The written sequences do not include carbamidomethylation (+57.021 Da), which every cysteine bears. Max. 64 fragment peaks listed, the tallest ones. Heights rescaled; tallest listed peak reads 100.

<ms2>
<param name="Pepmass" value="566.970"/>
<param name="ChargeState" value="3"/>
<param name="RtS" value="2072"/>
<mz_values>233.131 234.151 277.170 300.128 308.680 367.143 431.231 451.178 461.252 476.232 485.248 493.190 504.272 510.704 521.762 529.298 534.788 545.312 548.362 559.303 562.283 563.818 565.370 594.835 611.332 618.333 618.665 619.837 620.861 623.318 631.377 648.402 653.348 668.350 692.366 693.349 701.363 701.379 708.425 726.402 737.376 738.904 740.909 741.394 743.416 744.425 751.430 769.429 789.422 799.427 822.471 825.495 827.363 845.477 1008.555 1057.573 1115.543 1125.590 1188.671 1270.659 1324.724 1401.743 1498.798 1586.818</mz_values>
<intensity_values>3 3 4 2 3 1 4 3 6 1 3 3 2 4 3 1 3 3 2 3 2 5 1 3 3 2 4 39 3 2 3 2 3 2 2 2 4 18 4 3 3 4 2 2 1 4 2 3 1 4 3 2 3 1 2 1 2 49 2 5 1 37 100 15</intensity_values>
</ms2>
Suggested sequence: LSPYLGLSHDRLDGR
Confidence: 99%
Other contenders: none
Explained intensity: 62% | Bond coverage: 7 of 14 | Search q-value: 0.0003 | Order taken from the database: L1-S2, S8-D10, R11-R15
Peak assignments: y5²⁺ 308.680, y9²⁺ 534.788, y10 +G 1125.590, y11²⁺ +L 619.837, y12 +Y 1401.743, y12²⁺ 701.363, y13 +P 1498.798, b4 461.252, b7 +LGL 744.425, y12-H2O²⁺ 692.366, y13-NH3²⁺ 741.394, b11-H2O²⁺ 611.332, b12-NH3²⁺ 668.350, int PYLG 431.231

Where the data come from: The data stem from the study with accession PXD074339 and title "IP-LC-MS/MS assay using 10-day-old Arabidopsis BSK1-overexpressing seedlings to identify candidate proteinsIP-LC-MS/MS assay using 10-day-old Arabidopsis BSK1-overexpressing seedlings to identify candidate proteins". In terms of species, the sample is from Arabidopsis thaliana. The sample: material: seedlings; time: 10 days; extract: anti-GFP immunoprecipitation. The digest was prepared with trypsin. MS instrument: timsTOF Pro | fragmentation: CID.